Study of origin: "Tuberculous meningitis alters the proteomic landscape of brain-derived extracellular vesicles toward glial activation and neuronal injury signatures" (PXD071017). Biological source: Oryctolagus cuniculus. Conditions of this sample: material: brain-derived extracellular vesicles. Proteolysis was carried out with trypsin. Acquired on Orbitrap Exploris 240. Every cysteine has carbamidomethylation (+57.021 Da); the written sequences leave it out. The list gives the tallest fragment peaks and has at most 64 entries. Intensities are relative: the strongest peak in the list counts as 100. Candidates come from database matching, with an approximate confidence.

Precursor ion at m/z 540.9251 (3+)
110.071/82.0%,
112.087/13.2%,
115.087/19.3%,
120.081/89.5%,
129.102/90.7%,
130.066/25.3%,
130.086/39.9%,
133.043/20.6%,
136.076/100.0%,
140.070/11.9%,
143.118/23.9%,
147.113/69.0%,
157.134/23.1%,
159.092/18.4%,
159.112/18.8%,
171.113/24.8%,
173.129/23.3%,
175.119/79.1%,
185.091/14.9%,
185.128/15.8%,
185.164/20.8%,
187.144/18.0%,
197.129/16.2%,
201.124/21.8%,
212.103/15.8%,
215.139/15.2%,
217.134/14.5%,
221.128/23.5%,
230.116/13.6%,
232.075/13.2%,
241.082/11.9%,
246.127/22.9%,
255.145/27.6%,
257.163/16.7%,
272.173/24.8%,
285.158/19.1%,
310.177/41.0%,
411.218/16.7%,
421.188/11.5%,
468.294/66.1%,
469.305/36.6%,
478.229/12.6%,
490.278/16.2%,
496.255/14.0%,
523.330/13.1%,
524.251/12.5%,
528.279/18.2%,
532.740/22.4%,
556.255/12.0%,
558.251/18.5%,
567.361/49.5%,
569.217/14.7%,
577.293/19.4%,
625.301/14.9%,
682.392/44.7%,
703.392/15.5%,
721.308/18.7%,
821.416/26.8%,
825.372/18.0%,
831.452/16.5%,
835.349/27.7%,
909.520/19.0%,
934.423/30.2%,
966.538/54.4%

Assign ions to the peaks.
110.07 = imm(H) | 112.09 = imm(R-NH3) | 133.04 = imm(C(cam)) | 136.08 = imm(Y) | 175.12 = y1+ | 212.10 = b2-H2O+ | 230.12 = b2+ | 421.19 = y3+ | 524.25 = y8++ | 556.26 = b5-H2O+ | 558.25 = y4+ | 721.31 = y5+ | 835.35 = y6+ | 934.42 = y7+

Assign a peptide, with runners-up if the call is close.
  QTLACIVNYHMDR [99%]
Probable co-eluting peptide: IGGGIDVPVPR (2+), giving 171.11 = b2+ | 272.17 = y2+ | 285.16 = b4+ | 468.29 = y4+ | 567.36 = y5+ | 682.39 = y6+ | 909.52 = y9+ | 966.54 = y10+